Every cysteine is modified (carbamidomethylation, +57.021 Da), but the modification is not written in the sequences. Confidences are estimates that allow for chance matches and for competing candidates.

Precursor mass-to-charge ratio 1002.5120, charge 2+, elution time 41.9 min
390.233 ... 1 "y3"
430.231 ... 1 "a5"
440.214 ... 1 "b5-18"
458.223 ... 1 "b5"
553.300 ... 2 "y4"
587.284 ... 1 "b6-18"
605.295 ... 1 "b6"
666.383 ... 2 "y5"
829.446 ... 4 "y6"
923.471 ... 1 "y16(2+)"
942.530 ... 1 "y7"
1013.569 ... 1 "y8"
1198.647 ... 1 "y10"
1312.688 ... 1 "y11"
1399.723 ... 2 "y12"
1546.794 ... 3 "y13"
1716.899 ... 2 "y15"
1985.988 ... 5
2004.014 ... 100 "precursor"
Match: GTEGLFSNGQAIYLYDKK - 99%
Formula: C91H138N22O29
Calculated mass: 2003.0000 Da
Bonds covered: 12 of 17
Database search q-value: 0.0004
Precursor neutral mass: 2003.009 Da

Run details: Organism of origin: Chryseobacterium nematophagum. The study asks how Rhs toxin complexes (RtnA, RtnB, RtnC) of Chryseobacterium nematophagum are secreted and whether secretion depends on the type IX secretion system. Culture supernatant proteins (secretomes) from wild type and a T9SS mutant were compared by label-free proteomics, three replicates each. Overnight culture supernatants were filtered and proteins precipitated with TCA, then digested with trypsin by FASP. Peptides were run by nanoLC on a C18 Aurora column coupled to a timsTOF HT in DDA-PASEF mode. Experimental condition: material: culture supernatant (secreted proteins); genotype: wild type; time: overnight culture; extract: TCA precipitation. The digesting enzyme was trypsin. Analysis was carried out on timsTOF HT.